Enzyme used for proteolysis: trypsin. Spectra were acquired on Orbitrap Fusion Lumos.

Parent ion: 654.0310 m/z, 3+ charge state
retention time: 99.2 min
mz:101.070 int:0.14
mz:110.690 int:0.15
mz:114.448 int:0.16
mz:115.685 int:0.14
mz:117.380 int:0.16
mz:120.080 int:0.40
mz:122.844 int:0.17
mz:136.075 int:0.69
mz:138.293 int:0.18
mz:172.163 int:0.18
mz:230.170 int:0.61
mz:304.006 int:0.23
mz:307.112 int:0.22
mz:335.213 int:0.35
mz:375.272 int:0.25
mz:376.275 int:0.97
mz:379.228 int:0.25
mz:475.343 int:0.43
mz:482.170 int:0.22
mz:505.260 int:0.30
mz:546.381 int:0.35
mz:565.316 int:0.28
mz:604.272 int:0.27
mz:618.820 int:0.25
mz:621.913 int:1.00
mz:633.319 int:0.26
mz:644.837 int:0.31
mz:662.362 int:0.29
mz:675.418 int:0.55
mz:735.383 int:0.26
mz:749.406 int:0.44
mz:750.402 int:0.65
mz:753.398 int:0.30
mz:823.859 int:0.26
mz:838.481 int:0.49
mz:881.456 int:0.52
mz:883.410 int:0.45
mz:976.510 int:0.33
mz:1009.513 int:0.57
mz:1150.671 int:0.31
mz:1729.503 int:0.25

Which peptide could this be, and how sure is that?
(tmt)-AYTTSQQIYEAVK(tmt), 99%

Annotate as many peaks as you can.
imm(Q) = 101.070; imm(Y) = 136.075; intact tag = 230.170; y1 = 376.275; y2 = 475.343; y3 = 546.381; b3 = 565.316; y4 = 675.418; b5-H2O = 735.383; b5 = 753.398; y5 = 838.481; b6 = 881.456; b7 = 1009.513

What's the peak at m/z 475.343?
m/z 475.343 is y2: the last 2 residues (VK), charge 1+.

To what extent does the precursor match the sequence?
-0.4 ppm, based on a calculated m/z of 654.0312.

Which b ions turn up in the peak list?
b3, b5, b6 and b7.